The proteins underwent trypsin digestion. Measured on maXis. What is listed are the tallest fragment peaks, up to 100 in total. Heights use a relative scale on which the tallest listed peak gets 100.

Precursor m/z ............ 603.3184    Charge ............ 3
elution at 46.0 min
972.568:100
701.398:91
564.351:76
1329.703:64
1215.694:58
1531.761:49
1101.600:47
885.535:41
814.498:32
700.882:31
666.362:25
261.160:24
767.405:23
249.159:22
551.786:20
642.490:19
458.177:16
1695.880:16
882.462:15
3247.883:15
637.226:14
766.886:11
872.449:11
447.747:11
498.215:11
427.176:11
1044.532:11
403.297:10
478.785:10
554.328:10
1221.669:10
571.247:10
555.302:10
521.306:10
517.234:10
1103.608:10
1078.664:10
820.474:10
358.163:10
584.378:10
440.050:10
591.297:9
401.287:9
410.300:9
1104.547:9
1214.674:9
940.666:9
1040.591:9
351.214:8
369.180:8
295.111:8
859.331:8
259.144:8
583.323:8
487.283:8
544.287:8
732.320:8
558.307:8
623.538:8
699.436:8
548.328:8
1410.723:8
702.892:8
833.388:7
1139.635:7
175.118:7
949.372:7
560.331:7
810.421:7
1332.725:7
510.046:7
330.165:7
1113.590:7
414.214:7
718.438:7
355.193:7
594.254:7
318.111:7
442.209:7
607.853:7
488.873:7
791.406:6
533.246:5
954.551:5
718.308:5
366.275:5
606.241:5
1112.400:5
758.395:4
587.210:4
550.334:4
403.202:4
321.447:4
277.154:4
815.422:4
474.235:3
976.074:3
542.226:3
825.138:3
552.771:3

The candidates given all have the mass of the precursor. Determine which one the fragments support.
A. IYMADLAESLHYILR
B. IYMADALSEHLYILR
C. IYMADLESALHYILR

IYMADLESALHYILR, choice C.

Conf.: 0.99
Fragment ions:
972.568 → y(8)
701.398 → y(5)
564.351 → y(4)
1329.703 → y(11)
1101.600 → y(9)
885.535 → y(7)
814.498 → y(6)
700.882 → y(12)++
249.159 → a(2)
358.163 → DLE internal
401.287 → y(3)
1214.674 → y(10)
351.214 → y(5)++
295.111 → YM internal
259.144 → b(2)-H2O
175.118 → y(1)
330.165 → LES internal
414.214 → LHY internal
594.254 → b(5)
318.111 → MAD internal
607.853 → y(10)++
954.551 → y(8)-H2O
277.154 → b(2)